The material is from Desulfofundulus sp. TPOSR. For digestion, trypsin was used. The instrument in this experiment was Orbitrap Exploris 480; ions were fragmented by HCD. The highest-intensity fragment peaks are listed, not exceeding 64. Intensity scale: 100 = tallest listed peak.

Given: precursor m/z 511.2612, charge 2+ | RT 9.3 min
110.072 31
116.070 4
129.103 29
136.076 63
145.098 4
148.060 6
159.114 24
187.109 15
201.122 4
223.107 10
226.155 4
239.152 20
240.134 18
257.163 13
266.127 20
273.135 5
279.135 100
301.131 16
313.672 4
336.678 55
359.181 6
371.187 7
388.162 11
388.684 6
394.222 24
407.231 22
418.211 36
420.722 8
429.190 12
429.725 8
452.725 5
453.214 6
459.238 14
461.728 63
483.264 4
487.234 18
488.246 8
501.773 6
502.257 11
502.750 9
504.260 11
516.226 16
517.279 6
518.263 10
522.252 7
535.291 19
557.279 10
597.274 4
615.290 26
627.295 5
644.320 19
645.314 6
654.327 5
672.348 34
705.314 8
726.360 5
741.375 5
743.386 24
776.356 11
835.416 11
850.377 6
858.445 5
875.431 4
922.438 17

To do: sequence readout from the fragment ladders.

The precursor has m/z 511.2612 and charge 2+, which gives a neutral mass of 1020.508 Da.

y series, read from the C-terminus, beginning at water plus a proton (19.018):
y2 279.135: +260.117 = a gap that fits L/I + M(+15.99), or P + Y (order open)
y3 407.231: +128.096 = K
y4 535.291: +128.060 = Q
y5 672.348: +137.057 = H
y6 835.416: +163.068 = Y
y7 922.438: +87.022 = S
From the final y ion to the whole peptide (MH+): 99.08 = V

Stepping through the b ions from the N-terminus, beginning from a proton (1.007):
b2 187.109: +186.102 = a gap that fits S + V (order open)
b4 487.234: +300.125 = a gap that fits H + Y, or N + W (order open)
b5 615.290: +128.056 = Q
b6 743.386: +128.096 = K
Going from the last b ion to the whole peptide (MH+ minus water): 260.12 = a gap that fits L/I + M(+15.99), or P + Y (order open)

That gives VSYHQK[gap 260.117]; these steps do not settle the rest.

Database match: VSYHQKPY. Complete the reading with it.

260.117 Da is PY, whose residues add up to 260.116.
Its calculated mass is 1020.503 Da, and the precursor gives 1020.508.

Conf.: secure
Peaks accounted for:
ion	m/z
y(2)+	279.135
y(3)+	407.231
y(4)+	535.291
y(5)+	672.348
y(5)++	336.678
y(6)+	835.416
y(6)++	418.211
y(7)+	922.438
y(7)++	461.728
b(2)+	187.109
b(4)+	487.234
b(5)+	615.290
b(6)+	743.386
b(7)++	420.722
y(4)-H2O+	517.279
y(4)-NH3+	518.263
y(7)-H2O++	452.725
y(7)-NH3++	453.214
b(5)-H2O+	597.274
b(6)-NH3+	726.360
a(2)+	159.114
a(4)+	459.238
prec-H2O++	502.257
prec-NH3++	502.750
internal KP	226.155
internal QK	257.163
internal HQ	266.127
internal YH-CO	273.135
internal YH	301.131
internal SYH	388.162
internal HQK	394.222
internal YHQ	429.190
internal SYHQ	516.226
H immonium	110.072
Y immonium	136.076